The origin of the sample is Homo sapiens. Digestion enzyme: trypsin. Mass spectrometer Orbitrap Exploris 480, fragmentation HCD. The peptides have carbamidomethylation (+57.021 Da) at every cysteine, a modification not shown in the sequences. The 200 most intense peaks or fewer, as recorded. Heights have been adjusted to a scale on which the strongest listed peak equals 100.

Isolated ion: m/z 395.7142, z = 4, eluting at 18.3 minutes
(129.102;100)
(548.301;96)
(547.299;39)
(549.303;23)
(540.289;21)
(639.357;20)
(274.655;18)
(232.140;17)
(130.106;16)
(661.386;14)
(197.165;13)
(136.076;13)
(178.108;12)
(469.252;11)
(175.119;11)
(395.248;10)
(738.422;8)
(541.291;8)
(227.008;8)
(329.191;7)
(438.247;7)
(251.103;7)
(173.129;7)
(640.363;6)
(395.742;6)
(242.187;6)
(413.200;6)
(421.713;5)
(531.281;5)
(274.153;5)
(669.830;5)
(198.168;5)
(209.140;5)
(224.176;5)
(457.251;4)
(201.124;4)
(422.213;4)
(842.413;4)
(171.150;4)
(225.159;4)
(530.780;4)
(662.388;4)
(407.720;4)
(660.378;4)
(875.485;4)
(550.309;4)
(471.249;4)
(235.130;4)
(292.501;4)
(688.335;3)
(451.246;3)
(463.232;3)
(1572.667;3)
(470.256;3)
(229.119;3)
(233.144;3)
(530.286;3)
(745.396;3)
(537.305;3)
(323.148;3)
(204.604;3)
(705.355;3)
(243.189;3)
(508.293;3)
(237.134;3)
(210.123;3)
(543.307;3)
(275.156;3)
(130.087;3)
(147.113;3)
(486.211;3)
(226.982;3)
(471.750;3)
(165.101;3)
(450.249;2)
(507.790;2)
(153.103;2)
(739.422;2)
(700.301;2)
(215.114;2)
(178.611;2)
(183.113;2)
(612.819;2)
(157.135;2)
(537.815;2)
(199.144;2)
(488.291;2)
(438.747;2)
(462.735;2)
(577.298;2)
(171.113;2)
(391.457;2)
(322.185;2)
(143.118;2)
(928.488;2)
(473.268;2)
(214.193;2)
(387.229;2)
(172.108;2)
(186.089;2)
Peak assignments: 175.119 (y(1) +R), 232.140 (y(2) +G), 329.191 (y(3) +P), 165.101 (y(3)(2+)), 469.252 (y(5) +GT(-h2o)), 235.130 (y(5)(2+)), 540.289 (y(6) +A), 639.357 (y(7) +V), 738.422 (y(8) +V), 875.485 (y(9) +H), 438.247 (y(9)(2+)), 292.501 (y(9)(3+)), 530.780 (y(11)(2+) +GQ), 669.830 (y(13)(2+) +DY), 242.187 (b(2) +KL), 577.298 (b(5) +DYG), 705.355 (b(6) +Q), 842.413 (b(7) +H), 421.713 (b(7)(2+)), 471.249 (b(8)(2+) +V), 215.114 (y(2)-NH3), 451.246 (y(5)-H2O), 224.176 (b(2)-H2O), 225.159 (b(2)-NH3), 688.335 (b(6)-NH3), 413.200 (b(7)-NH3(2+)), 462.735 (b(8)-NH3(2+)), 547.299 (b(10)-H2O(2+)), 214.193 (a(2)), 549.303 (a(5)), 391.457 (parent-NH3(4+)), 323.148 (internal GQH), 422.213 (internal GQHV), 486.211 (internal YGQH), 136.076 (immonium Y), 233.144 (y(2)+i), 438.747 (y(9)(2+)+i), 470.256 (y(5)+i), 471.750 (b(8)(2+)+i), 541.291 (y(6)+i), 550.309 (a(5)+i), 640.363 (y(7)+i), 739.422 (y(8)+i)
Rank 1: KLDYGQHVVAGT(-h2o)PGR
Conf.: 90%
Modifications: dehydration on T12
Calculated monoisotopic mass: 1578.8267 Da
Error: +0.6 ppm
Matched intensity: 40%
Bonds covered: 11 of 14
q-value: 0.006
Observed mass: 1578.828 Da